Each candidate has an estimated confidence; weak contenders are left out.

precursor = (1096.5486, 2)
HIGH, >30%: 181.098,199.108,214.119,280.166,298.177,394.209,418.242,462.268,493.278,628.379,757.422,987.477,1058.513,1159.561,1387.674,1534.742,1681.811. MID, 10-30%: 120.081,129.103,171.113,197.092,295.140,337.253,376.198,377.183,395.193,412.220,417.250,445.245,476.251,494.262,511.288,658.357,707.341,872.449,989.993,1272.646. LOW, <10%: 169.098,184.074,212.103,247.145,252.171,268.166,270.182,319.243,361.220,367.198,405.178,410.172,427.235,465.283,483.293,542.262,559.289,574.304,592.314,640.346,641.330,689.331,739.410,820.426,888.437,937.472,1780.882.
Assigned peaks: 361.220 = y3 +RVS, 418.242 = y4 +G, 628.379 = y6 +PL, 757.422 = y7 +E, 872.449 = y8 +D, 987.477 = y9 +D, 1058.513 = y10 +A, 1159.561 = y11 +T, 1272.646 = y12 +I, 1387.674 = y13 +D, 1534.742 = y14 +F, 1681.811 = y15 +F, 1780.882 = y16 +V, 989.993 = y18++ +PT, 214.119 = b2 +VN, 412.220 = b4 +PT, 511.288 = b5 +V, 658.357 = b6 +F, 739.410 = y7-H2O, 197.092 = b2-NH3, 394.209 = b4-H2O, 395.193 = b4-NH3, 493.278 = b5-H2O, 494.262 = b5-NH3, 640.346 = b6-H2O, 641.330 = b6-NH3, 483.293 = a5, 171.113 = LG internal, 181.098 = PT-H2O internal, 199.108 = PT internal, 212.103 = NP internal, 247.145 = VF internal, 268.166 = PLG internal, 280.166 = PTV-H2O internal, 298.177 = PTV internal, 410.172 = FFD internal, 445.245 = PTVF internal, 592.314 = PTVFF internal, 707.341 = PTVFFD internal, 120.081 = Imm-F
Peptide: VNPTVFFDITADDEPLGRVS 99%
Calculated mass: 2191.0797 Da; Error: +1.3 ppm; Share of listed intensity explained: 82%; Backbone bonds with an ion: 14 of 19; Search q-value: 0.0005; Measured neutral mass: 2191.083 Da

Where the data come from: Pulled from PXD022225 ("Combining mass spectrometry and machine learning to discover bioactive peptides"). This sample is of Mus musculus origin. Sample details: material: liver; strain: C57BL/KS; genotype: Lepr db/+; health: lean control; time: age 15 weeks. These are peptides measured without any protease digest. The peptide ions were fragmented by HCD.